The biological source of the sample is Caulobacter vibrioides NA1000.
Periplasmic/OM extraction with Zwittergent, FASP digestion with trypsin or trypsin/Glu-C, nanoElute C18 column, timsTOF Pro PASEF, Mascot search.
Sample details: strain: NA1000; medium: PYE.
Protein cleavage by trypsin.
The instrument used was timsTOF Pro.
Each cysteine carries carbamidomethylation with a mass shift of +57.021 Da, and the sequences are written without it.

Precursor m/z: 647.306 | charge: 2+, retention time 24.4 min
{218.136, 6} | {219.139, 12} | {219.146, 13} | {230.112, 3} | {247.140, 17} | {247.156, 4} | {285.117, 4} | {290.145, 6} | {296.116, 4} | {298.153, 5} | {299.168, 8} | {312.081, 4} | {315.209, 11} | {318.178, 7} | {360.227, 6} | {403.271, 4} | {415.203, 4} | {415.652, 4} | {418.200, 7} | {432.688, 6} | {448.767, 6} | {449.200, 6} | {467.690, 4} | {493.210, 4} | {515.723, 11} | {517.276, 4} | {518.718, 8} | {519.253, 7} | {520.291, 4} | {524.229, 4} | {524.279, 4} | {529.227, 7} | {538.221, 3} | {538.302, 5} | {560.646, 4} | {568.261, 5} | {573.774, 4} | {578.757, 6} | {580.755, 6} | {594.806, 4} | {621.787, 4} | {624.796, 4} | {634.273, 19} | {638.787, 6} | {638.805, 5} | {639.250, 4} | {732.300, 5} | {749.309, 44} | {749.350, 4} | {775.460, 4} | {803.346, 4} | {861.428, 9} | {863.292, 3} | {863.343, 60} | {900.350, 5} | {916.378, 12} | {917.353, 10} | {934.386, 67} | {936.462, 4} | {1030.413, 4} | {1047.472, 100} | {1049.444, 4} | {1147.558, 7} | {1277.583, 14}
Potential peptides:
1) FVLANDDTQDR [99%]
PTMs: none | Theoretical neutral mass: 1292.5997 Da | Share of listed intensity explained: 64% | Backbone bonds with an ion: 9 of 10 | Species: Caulobacter vibrioides | Specificity: one end was not made by the enzyme | Stretches of unproven order: D10-R11
Assignments: a2 219.146, internal TQ 230.112, b2 247.140, y2 290.145, internal LAN 299.168, b3 360.227, y3 418.200, y8^2 467.690, y9-NH3^2 515.723, y4 519.253, y9^2 524.229, y10^2 573.774, y5 634.273, precursor-NH3^2 638.787, y6 749.309, y7 863.343, y8-H2O 916.378, y8-NH3 917.353, y8 934.386, y9 1047.472